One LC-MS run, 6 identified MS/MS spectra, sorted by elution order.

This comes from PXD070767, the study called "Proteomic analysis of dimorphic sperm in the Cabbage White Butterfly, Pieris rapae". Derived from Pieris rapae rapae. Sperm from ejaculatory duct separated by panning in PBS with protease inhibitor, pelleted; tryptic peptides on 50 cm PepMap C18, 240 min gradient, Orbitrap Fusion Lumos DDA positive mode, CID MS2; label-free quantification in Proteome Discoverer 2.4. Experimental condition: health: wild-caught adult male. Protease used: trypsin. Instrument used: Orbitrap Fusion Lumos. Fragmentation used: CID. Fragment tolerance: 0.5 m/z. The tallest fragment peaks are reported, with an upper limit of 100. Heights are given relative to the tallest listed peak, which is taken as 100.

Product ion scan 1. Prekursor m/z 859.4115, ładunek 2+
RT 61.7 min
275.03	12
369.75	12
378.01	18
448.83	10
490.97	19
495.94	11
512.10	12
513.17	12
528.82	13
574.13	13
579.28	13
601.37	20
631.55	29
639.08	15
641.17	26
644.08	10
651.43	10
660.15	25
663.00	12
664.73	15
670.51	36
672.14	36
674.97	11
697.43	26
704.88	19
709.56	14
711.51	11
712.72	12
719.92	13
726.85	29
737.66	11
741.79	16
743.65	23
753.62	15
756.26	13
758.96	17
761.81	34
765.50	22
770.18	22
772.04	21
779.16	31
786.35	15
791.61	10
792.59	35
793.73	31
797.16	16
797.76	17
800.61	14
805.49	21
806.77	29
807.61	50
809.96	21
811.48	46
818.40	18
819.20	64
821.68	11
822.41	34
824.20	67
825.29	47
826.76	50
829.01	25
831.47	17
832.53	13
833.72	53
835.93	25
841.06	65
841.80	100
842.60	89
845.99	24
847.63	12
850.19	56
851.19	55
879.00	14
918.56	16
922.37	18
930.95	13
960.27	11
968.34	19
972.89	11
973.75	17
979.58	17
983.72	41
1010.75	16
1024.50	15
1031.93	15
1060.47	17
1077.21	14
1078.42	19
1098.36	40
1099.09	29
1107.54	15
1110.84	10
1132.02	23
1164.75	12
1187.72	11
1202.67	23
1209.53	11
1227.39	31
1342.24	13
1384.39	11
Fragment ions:
850.19 → precursor-H2O++
1098.36 → y9
1227.39 → y10
641.17 → y5
809.96 → y13++
378.01 → b3
831.47 → b7-H2O
1060.47 → b9-NH3
512.10 → y4
Top hit: VYDIETQEVETTYK - 90%
PTMs: none
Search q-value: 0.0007

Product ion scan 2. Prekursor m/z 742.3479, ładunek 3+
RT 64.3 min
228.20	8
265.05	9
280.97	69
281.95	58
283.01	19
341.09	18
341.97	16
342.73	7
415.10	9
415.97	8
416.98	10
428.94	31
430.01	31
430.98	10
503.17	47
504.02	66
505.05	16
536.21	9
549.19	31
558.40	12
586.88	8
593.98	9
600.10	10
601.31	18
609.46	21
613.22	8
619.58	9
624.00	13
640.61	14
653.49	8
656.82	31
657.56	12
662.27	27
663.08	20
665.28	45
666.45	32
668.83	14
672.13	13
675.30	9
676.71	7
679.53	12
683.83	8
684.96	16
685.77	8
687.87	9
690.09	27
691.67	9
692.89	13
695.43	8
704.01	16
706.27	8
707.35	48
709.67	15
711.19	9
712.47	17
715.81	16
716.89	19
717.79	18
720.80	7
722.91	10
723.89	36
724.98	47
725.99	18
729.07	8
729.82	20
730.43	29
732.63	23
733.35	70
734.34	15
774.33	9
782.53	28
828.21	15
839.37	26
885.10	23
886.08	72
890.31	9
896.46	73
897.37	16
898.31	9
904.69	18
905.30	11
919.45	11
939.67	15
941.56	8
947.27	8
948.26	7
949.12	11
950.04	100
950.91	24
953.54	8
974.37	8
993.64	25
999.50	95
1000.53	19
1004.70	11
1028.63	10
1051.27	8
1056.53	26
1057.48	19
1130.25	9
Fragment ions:
950.04 → y16++
999.50 → y17++
896.46 → y8
733.35 → y7
665.28 → b11++
549.19 → y5
782.53 → b13++
662.27 → y6
1056.53 → y18++
601.31 → b10++
897.37 → y8 13C
734.34 → y7 13C
613.22 → y11++
Top hit: LNVENC[Carbamidomethyl]RDEAQYALMAEAK - 99%
PTMs: carbamidomethylation on C6
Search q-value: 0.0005

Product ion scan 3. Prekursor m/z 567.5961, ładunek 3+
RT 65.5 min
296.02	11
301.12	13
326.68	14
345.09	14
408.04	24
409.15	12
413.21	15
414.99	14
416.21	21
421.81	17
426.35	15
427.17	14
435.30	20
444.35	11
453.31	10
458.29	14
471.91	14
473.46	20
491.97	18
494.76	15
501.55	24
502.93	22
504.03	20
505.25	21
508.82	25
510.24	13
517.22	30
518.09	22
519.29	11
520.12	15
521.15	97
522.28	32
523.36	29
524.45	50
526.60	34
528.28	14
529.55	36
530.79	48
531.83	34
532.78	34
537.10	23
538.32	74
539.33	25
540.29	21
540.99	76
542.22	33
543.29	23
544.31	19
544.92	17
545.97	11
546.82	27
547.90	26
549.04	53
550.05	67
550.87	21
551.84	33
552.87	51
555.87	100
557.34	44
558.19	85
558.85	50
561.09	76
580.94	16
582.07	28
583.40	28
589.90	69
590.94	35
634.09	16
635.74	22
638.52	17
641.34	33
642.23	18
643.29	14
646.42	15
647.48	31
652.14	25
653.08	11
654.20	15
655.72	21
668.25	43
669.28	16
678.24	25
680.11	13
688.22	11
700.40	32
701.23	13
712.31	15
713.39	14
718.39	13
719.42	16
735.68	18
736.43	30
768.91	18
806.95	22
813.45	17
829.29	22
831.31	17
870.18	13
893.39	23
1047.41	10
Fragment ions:
521.15 → y4
530.79 → y8++
668.25 → y5
641.34 → b5
522.28 → y4 13C
647.48 → b10++
517.22 → b8++
408.04 → y3
416.21 → y6++
473.46 → y7++
642.23 → b5 13C
831.31 → y6
669.28 → y5 13C
414.99 → b3
528.28 → b4
510.24 → b4-H2O
301.12 → b2
Top hit: YHNIIDNYM[Oxidation]IC[Carbamidomethyl]TK - 99%
PTMs: oxidation on M9 and carbamidomethylation on C11
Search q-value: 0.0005

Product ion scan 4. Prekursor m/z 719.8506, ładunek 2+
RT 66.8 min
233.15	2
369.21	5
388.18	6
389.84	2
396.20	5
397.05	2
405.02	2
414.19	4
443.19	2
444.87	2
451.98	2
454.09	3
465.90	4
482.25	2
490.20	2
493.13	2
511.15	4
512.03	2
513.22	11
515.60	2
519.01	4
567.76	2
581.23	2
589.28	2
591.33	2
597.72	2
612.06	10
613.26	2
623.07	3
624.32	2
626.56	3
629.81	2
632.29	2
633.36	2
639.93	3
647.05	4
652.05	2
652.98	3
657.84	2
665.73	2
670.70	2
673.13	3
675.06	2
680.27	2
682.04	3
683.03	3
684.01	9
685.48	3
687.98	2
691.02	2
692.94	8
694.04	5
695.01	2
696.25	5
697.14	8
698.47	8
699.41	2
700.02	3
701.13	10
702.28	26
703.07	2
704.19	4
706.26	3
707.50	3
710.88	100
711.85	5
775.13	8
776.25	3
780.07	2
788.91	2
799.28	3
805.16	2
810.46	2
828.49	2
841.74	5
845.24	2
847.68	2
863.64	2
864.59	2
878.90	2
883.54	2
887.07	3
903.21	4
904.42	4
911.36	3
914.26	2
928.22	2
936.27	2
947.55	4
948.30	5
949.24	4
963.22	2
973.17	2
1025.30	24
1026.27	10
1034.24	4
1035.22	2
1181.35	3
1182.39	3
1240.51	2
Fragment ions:
710.88 → precursor-H2O++
1025.30 → y8
513.22 → y8++
612.06 → a6 or y10-NH3++
1026.27 → y8 13C
396.20 → b4-H2O
414.19 → b4
511.15 → b5
911.36 → y7-NH3
799.28 → y6
493.13 → b5-H2O
652.05 → y5
928.22 → y7
512.03 → b5 13C
Top hit: QATLPEFADYQR - 99%
PTMs: none
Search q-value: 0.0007

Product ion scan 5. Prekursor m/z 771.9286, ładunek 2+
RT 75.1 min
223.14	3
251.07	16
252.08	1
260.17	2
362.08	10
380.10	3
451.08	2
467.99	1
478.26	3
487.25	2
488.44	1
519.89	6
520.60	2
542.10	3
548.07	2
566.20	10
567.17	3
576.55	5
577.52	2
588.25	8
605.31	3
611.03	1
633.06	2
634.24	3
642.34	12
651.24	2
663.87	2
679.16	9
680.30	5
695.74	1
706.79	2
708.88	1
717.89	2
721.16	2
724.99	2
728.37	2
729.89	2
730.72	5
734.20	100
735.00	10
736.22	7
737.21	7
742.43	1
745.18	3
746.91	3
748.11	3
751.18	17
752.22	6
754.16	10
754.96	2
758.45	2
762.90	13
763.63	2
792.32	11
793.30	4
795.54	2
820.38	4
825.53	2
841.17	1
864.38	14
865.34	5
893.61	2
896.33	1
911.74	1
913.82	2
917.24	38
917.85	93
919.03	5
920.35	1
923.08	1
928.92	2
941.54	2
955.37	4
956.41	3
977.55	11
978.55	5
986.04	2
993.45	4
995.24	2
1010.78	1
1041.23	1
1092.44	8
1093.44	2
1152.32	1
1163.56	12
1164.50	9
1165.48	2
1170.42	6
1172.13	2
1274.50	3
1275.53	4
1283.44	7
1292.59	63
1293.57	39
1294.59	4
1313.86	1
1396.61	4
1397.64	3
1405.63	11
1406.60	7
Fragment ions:
734.20 → y6-NH3
1292.59 → y11
1293.57 → y11 13C
751.18 → y6
251.07 → b2
864.38 → y7
762.90 → precursor-H2O++
1163.56 → y10
642.34 → b11++
977.55 → y8
792.32 → b7
1405.63 → y12
362.08 → b3-H2O
735.00 → y6-NH3 13C
566.20 → b5
679.16 → b6
1164.50 → y10 13C
588.25 → y5
1092.44 → y9
1406.60 → y12 13C
1283.44 → b11
752.22 → y6 13C
1170.42 → b10
865.34 → y7 13C
978.55 → y8 13C
680.30 → b6 13C
793.30 → b7 13C
955.37 → b8
1275.53 → y11-NH3
1396.61 → b12
567.17 → b5 13C
1397.64 → b12 13C
380.10 → b3
1274.50 → y11-H2O
223.14 → a2
956.41 → b8 13C
1093.44 → y9 13C
260.17 → y2
Top hit: HIEADIIYTNLIK - 99%
PTMs: none
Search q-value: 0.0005

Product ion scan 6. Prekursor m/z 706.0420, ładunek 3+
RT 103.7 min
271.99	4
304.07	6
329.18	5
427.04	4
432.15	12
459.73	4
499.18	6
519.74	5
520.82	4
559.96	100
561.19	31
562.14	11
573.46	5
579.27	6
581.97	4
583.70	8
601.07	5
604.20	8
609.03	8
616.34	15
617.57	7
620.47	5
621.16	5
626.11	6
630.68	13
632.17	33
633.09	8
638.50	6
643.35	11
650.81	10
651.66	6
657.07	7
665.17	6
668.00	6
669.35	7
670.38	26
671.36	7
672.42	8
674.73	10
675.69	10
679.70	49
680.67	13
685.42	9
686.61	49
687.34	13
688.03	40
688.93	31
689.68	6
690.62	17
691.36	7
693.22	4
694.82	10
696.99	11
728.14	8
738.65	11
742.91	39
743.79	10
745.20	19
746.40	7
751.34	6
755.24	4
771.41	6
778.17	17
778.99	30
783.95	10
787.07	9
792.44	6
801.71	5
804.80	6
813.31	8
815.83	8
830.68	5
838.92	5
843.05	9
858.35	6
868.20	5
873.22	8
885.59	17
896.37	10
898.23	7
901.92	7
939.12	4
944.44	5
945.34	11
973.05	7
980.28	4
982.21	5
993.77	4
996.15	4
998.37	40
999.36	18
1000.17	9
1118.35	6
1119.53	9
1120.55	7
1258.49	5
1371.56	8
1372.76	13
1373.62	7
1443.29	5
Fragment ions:
559.96 → y9++
686.61 → b12++
998.37 → b9
742.91 → b13++
632.17 → y5
745.20 → y6
999.36 → b9 13C
885.59 → b8
616.34 → y10++
432.15 → y3
643.35 → b6
843.05 → b15++
1371.56 → b12
633.09 → y5 13C
901.92 → y15++
746.40 → y6 13C
304.07 → y2
858.35 → y7
1258.49 → b11
427.04 → b4
Top hit: VDVLSEELLPYIIAEQER - 99%
PTMs: none
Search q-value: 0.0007